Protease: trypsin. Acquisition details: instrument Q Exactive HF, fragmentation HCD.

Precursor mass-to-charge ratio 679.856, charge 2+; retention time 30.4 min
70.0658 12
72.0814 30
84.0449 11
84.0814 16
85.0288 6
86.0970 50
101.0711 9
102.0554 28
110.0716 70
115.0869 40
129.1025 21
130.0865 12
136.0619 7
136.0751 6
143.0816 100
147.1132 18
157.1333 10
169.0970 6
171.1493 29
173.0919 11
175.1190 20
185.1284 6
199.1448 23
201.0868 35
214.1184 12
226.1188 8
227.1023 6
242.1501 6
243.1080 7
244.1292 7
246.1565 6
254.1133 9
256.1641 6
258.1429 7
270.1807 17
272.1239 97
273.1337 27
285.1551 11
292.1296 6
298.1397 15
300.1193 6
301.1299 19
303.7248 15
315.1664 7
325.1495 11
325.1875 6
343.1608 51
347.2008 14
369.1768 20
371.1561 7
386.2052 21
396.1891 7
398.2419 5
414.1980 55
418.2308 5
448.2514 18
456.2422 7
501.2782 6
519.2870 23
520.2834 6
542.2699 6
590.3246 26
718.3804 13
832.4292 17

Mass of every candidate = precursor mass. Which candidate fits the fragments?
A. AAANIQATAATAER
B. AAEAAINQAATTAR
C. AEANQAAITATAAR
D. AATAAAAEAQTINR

Answer: B
Matched b and y ions per candidate: 3 for A, 12 for B, 5 for C and 5 for D.

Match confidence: near certain
What each peak is:
- y1 +R, 175.12
- y2 +A, 246.16
- y3 +T, 347.20
- y4 +T, 448.25
- y5 +A, 519.29
- y6 +A, 590.32
- y7 +Q, 718.38
- y8 +N, 832.43
- b2 +AA, 143.08
- b3 +E, 272.12
- b4 +A, 343.16
- b5 +A, 414.20
- y5-H2O, 501.28
- b3-H2O, 254.11
- b4-H2O, 325.15
- b5-H2O, 396.19
- a2, 115.09
- a3, 244.13
- a4, 315.17
- a5, 386.21
- internal AI-CO, 157.13
- internal AT, 173.09
- internal AI, 185.13
- internal AE, 201.09
- internal NQ, 243.11
- internal AAI, 256.16
- imm E-H2O, 84.04
- imm L/I, 86.10
- imm Q, 101.07
- imm E, 102.06